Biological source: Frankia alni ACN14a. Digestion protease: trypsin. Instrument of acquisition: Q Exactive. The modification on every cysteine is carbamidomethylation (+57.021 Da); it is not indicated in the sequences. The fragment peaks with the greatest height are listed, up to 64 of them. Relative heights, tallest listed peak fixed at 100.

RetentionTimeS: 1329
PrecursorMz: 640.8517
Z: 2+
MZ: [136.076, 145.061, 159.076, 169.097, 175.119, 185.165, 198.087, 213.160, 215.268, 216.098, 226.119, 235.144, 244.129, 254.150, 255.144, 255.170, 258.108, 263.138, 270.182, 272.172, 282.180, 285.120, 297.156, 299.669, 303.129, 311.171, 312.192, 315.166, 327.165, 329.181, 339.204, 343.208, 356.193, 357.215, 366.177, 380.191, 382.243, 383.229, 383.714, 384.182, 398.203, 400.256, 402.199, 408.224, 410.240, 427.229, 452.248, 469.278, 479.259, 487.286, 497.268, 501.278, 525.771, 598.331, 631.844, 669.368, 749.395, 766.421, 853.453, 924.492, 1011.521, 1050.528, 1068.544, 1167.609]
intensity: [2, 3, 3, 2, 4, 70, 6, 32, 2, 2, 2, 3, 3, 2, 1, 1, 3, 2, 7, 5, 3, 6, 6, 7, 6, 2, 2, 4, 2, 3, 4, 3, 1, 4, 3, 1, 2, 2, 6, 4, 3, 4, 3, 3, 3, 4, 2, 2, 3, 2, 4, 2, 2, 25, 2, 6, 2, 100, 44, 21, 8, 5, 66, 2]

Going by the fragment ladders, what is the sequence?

The precursor at m/z 640.8517 with charge 2+ has a neutral mass of 1279.689 Da.

With water plus a proton (19.018) as the starting point, the y ladder from the C-terminus reads:
y1 175.119: +156.101 = R
y2 272.172: +97.053 = P
y3 343.208: +71.036 = A
y5 501.278: +158.070 = a gap consistent with A + S, or G + T
y6 598.331: +97.053 = P
y7 669.368: +71.037 = A
y8 766.421: +97.053 = P
y9 853.453: +87.032 = S
y10 924.492: +71.039 = A
y11 1011.521: +87.029 = S
y12 1068.544: +57.023 = G
y13 1167.609: +99.065 = V
Last y -> MH+ (whole peptide): 113.09 = L/I

b series, read from the N-terminus, starting from a proton (1.007):
b2 213.160: +212.153 = a gap consistent with L/I + V
b3 270.182: +57.022 = G
b4 357.215: +87.033 = S

What the steps support is LVGSASPAP[gap 158.070]APR; they leave the rest open. Leu and Ile weigh the same, so both are written L.

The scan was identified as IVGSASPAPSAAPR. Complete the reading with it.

SA accounts for the 158.070 gap (calc. 158.069).
The peptide's calculated mass is 1279.688 Da.

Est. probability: 99%
Peak annotations: 175.119 [y1] | 272.172 [y2] | 343.208 [y3] | 501.278 [y5] | 598.331 [y6] | 669.368 [y7] | 766.421 [y8] | 383.714 [y8²⁺] | 853.453 [y9] | 427.229 [y9²⁺] | 924.492 [y10] | 1011.521 [y11] | 1068.544 [y12] | 1167.609 [y13] | 213.160 [b2] | 270.182 [b3] | 357.215 [b4] | 255.144 [y2-NH3] | 749.395 [y8-NH3] | 1050.528 [y12-H2O] | 525.771 [y12-H2O²⁺] | 339.204 [b4-H2O] | 410.240 [b5-H2O] | 497.268 [b6-H2O] | 185.165 [a2] | 631.844 [precursor-H2O²⁺] | 145.061 [internal GS] | 159.076 [internal SA] | 169.097 [internal PA] | 198.087 [internal GSA-H2O] | 216.098 [internal GSA] | 226.119 [internal VGS-H2O] | 244.129 [internal VGS] | 303.129 [internal GSAS] | 315.166 [internal VGSA] | 327.165 [internal ASPA]